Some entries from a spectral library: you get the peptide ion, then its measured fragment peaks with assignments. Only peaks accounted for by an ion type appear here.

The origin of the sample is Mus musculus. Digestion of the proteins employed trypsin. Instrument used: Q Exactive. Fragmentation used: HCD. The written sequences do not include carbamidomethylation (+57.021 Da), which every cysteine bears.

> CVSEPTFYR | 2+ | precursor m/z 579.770
```
84.045 / 12 immonium E-H2O
102.055 / 10 immonium E
112.087 / 3 immonium R-NH3
120.081 / 9 immonium F
133.044 / 28 a1
136.076 / 13 immonium Y
158.093 / 4 y1-NH3
175.119 / 20 y1
232.112 / 100 a2
260.107 / 25 b2
329.128 / 5 b3-H2O
338.184 / 4 y2
347.139 / 8 b3
666.326 / 3 y5-NH3
683.352 / 38 y5
812.391 / 8 y6
899.426 / 58 y7
```
Certainty: 0.99

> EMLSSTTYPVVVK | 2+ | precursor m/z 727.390
```
102.055 / 9 a1
104.053 / 6 immonium M
129.102 / 7 y1-H2O
130.086 / 8 y1-NH3
136.076 / 8 immonium Y
147.113 / 21 y1
169.133 / 5 internal-PV-CO
173.129 / 18 internal-LS-CO
183.113 / 7 internal-LS-H2O
197.129 / 12 internal-PV
201.124 / 21 internal-LS
217.137 / 5 internal-ML-CO
233.096 / 90 a2
243.080 / 19 b2-H2O
245.133 / 4 internal-ML
246.182 / 17 y2
261.091 / 100 b2
296.198 / 15 internal-PVV
332.164 / 3 internal-MLS
345.250 / 15 y3
356.165 / 21 b3-H2O
374.175 / 12 b3
395.266 / 8 internal-PVVV
443.196 / 15 b4-H2O
444.765 / 3 y8-H2O(2+)
459.260 / 2 internal-YPVV
461.207 / 5 b4
541.372 / 56 y5
704.435 / 22 y6
805.484 / 26 y7
906.532 / 31 y8
975.545 / 3 y9-H2O
993.563 / 39 y9
1080.595 / 64 y10
1193.679 / 18 y11
```
Certainty: 0.99

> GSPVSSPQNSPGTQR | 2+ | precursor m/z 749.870
```
175.119 / 52 y1
224.103 / 23 b3-H2O
242.115 / 18 b3
284.162 / 22 internal-SPV
303.179 / 15 y2
341.183 / 25 b4
371.194 / 18 internal-SPVS
483.742 / 13 y9-H2O(2+)
492.752 / 33 y9(2+)
558.301 / 32 y5
627.317 / 28 y6-H2O
645.337 / 16 y6
669.327 / 48 y13-NH3(2+)
677.840 / 45 y13(2+)
966.469 / 18 y9-H2O
984.487 / 100 y9
1071.515 / 18 y10
1158.549 / 60 y11
```
Certainty: 0.99